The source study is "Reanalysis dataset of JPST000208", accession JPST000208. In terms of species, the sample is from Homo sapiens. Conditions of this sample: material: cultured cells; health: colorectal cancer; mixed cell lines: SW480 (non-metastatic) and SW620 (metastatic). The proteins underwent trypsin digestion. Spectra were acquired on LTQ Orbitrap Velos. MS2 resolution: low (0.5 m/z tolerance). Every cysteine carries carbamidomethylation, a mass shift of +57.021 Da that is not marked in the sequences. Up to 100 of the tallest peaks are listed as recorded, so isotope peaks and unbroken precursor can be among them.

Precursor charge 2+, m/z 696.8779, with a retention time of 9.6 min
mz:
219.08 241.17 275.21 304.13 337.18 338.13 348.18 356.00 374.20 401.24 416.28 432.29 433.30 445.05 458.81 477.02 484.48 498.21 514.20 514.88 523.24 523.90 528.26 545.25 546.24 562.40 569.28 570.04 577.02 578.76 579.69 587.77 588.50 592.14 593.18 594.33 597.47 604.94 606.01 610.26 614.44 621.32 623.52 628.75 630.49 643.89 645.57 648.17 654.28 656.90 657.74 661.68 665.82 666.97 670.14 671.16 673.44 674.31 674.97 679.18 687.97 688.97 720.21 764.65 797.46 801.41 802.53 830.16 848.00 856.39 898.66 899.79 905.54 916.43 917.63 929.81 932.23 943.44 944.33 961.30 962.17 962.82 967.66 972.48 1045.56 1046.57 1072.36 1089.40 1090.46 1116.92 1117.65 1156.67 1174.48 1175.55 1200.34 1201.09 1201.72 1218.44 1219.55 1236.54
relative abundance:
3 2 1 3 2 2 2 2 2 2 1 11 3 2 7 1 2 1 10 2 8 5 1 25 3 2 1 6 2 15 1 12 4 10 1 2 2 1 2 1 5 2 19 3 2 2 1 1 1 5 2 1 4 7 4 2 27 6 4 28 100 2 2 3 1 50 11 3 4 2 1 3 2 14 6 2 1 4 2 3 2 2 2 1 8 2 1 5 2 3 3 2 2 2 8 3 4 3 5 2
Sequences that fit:
1) FAEEDKKLKER, 99%
Modified residues: none | Calculated mass: 1391.7409 Da | Precursor mass error: +0.3 ppm | Explained intensity: 66% | Bonds covered: 10 of 10 | Source protein: Endoplasmic reticulum chaperone BiP (HSPA5, P11021) | Measured neutral mass: 1391.741 Da
Peak annotations: 304.13 is y2 | 432.29 is y3 | 545.25 is y4 | 673.44 is y5 | 801.41 is y6 | 401.24 is y6 2+ | 916.43 is y7 | 458.81 is y7 2+ | 1045.56 is y8 | 523.24 is y8 2+ | 1174.48 is y9 | 587.77 is y9 2+ | 623.52 is y10 2+ | 219.08 is b2 | 348.18 is b3 | 592.14 is b5 | 961.30 is b8 | 1089.40 is b9 | 1218.44 is b10 | 514.20 is y8-H2O 2+ | 578.76 is y9-H2O 2+ | 943.44 is b8-H2O | 687.97 is precursor-H2O 2+ | 433.30 is y3 iso1 | 546.24 is y4 iso1 | 593.18 is b5 iso1 | 674.31 is y5 iso1 | 802.53 is y6 iso1 | 962.17 is b8 iso1 | 1046.57 is y8 iso1 | 1090.46 is b9 iso1 | 1175.55 is y9 iso1